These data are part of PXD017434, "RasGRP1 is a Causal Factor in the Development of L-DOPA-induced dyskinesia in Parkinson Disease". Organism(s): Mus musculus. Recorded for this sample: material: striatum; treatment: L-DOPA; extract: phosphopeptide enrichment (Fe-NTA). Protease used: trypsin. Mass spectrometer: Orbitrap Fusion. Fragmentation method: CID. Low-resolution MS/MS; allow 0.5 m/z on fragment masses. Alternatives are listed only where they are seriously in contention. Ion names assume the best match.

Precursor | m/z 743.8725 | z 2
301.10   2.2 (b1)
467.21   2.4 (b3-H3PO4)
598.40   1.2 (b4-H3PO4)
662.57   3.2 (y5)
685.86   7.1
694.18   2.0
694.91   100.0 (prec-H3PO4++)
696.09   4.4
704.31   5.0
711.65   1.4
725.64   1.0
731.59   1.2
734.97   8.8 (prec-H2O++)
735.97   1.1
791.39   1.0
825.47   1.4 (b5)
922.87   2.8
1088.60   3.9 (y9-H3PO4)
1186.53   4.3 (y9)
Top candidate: (+229.16)-APS(+79.97)MEGTAGK(+229.16)
Match confidence: 90%
Runners-up: none found
Mods: a TMT 6/10/11-plex tag on the N-terminus, phosphorylation on S3 and a TMT 6/10/11-plex tag on K10
Chemical formula: C54[13C]8H106N13[15N]2O22PS
Theoretical neutral mass: 1485.7304 Da
Explained intensity: 83%
Bond coverage: 2 of 9
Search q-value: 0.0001
Protein match: Disks large-associated protein 4 (Dlgap4, B1AZP2)
Protein positions: 154-163
Taxon: Mus musculus
Measured neutral mass: 1485.730 Da